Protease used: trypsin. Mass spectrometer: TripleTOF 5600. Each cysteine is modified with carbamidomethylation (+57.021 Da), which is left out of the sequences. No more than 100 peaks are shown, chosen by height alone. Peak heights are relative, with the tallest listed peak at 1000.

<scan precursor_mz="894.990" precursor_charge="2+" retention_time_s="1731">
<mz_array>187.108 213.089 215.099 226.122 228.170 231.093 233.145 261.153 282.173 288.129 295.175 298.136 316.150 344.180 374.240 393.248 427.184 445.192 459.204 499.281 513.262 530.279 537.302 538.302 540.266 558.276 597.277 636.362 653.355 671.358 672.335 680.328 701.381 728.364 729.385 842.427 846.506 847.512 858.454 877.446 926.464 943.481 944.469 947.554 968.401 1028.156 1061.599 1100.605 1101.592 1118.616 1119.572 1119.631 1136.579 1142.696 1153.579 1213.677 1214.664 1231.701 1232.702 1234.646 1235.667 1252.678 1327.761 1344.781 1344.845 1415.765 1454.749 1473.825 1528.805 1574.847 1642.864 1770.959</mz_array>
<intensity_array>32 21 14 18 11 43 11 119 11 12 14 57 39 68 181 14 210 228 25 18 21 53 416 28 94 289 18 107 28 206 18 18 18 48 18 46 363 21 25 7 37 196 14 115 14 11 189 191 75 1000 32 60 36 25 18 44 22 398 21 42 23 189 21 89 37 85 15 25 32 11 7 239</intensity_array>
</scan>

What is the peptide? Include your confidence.
DVTELIGNTPLVYLNK
Chance of being right: 0.99

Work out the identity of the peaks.
a2 187.108; b2 215.099; y2 261.153; b3-H2O 298.136; b3 316.150; int(TEL) 344.180; y3 374.240; b4-H2O 427.184; b4 445.192; a5 530.279; y4 537.302; y4 13C 538.302; b5-H2O 540.266; b5 558.276; y5 636.362; b6-H2O 653.355; b6 671.358; b8 842.427; y7 846.506; y7 13C 847.512; b9 943.481; y8 947.554; y9 1061.599; y10-H2O 1100.605; y10-NH3 1101.592; y10 1118.616; b11-NH3 1136.579; y11-H2O 1213.677; y11-NH3 1214.664; y11 1231.701; y11 13C 1232.702; b12-H2O 1234.646; b12-NH3 1235.667; b12 1252.678; y12-NH3 1327.761; y12 1344.781; y13 1473.825; b14 1528.805; b15 1642.864

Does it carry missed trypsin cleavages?
No missed cleavages.

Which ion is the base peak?
m/z 1118.616 is assigned as y10, that is, the last 10 residues (GNTPLVYLNK), charge 1+.

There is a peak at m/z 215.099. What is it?
m/z 215.099 is identified as b2, representing the first 2 residues (DV), charge 1+.

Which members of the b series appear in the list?
b2, b3, b4, b5, b6, b8, b9, b12, b14 and b15.